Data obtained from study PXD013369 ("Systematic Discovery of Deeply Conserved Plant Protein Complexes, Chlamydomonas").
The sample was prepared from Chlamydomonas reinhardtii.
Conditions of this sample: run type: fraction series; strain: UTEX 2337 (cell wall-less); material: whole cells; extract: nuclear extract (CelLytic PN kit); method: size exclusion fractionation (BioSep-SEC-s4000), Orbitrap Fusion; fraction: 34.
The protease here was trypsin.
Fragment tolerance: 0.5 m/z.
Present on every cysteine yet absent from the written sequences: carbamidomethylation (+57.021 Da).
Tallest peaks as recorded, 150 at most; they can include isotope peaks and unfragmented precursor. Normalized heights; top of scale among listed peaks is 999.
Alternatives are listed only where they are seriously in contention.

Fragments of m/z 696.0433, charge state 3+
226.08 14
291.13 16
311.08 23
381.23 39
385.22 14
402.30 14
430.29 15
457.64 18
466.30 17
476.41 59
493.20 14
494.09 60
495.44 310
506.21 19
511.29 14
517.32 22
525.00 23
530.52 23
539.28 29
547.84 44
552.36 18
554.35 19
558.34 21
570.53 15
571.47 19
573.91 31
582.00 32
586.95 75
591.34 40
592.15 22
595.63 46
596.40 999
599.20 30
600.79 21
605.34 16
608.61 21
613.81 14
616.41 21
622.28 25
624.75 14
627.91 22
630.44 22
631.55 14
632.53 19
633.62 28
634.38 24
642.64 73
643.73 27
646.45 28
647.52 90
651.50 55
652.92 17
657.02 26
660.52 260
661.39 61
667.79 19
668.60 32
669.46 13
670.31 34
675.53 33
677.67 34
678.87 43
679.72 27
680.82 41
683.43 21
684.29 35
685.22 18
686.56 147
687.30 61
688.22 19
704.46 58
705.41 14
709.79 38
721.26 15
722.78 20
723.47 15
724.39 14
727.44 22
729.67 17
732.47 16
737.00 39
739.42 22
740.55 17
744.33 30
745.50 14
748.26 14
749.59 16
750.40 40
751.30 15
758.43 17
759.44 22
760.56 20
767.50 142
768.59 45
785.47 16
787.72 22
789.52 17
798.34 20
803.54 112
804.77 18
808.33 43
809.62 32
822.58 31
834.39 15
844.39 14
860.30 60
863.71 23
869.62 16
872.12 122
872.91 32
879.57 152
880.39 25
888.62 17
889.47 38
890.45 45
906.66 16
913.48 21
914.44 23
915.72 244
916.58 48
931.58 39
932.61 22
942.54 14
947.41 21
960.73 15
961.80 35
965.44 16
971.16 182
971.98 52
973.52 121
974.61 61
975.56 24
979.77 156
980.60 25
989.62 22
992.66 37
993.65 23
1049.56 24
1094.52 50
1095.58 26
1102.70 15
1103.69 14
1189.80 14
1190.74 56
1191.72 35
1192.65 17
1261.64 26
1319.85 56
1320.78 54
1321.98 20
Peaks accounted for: 476.41 -> y5, 547.84 -> y10^2, 591.34 -> y6, 647.52 -> b18^3 or y18-18^3, 660.52 -> y12^2, 686.56 -> y7-18, 704.46 -> y7, 705.41 -> y7+i, 767.50 -> b7, 768.59 -> b7+i, 803.54 -> y8, 872.12 -> y16^2, 915.72 -> y17^2, 931.58 -> y9, 932.61 -> y9+i, 979.77 -> y18^2, 992.66 -> b9, 993.65 -> b9+i, 1319.85 -> y12, 1320.78 -> y12+i
Shortlist: {"KQSPINVPQYQVLDGKGSK": 0.99}
Modifications: none
Elemental formula: C92H152N26O29
Calculated monoisotopic mass: 2085.1219 Da
Intensity explained: 26%
Cleavages seen: 10 of 18